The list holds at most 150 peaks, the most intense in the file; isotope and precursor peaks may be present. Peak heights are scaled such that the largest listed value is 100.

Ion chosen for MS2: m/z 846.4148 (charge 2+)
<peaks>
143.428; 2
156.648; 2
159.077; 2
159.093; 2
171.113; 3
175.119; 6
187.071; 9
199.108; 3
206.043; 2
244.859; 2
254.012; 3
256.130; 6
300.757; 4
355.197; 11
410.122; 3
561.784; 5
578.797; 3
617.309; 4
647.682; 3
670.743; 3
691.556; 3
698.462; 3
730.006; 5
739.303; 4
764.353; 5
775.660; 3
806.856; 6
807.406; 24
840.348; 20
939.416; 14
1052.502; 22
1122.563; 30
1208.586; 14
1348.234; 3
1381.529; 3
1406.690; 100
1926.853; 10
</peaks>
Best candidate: DAVPTGVLVTNGDYDR
Confidence in the match: near certain, 99%
Close rivals: -
Mods: none
Molecular formula: C72H114N20O27
Mass error: -0.7 ppm
Bond coverage: 8 of 15
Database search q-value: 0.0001
Protein match: Rab-like protein 3 (Rabl3, Q9D4V7)
Position in protein: 117-132
Order not fixed by the main ion series: D1-A2, P4-T5, G6-V7, N11-D15
Assignments:
a(2)	159.077
int(AV)	171.113
y(1)	175.119
b(2)	187.071
int(PT)	199.108
int(PTG)	256.130
int(VPTG)	355.197
y(6)	739.303
y(7)	840.348
y(8)	939.416
y(9)	1052.502
y(11)	1208.586
y(13)	1406.690

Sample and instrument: Material from Mus musculus was analysed. Experimental condition: material: RNA pull-down eluate from differentiated neuronal cell lysate; extract: desthiobiotinylated RNA affinity purification. The sample was digested using trypsin. Measurements were performed with Q Exactive HF as the instrument. Where isotope peaks gave a fragment's charge, it was converted to its singly charged m/z.